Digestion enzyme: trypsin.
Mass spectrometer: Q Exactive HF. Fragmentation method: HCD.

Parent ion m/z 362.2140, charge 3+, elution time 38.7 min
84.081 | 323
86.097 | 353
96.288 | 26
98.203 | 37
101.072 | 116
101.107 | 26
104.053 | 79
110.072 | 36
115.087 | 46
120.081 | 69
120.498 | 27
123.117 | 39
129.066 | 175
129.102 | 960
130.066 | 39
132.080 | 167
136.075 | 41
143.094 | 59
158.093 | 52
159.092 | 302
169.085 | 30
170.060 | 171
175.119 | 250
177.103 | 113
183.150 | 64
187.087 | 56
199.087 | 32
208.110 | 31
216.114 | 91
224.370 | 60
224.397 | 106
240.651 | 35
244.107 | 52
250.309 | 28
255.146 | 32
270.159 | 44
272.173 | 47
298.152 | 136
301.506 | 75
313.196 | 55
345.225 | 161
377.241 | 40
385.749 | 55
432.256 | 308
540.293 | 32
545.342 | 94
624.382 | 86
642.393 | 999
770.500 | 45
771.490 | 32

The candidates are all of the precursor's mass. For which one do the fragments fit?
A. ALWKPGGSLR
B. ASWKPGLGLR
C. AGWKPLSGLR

Result: C, AGWKPLSGLR.

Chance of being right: 0.99
Fragment matches:
mz,ion
84.081,immonium K-NH3
86.097,immonium L/I
101.072,a2
101.107,immonium K
129.066,b2
158.093,y1-NH3
159.092,immonium W
175.119,y1
216.114,int(GW-CO)
244.107,int(GW)
345.225,y3
385.749,y7++
432.256,y4
540.293,b5
545.342,y5
624.382,y6-H2O
642.393,y6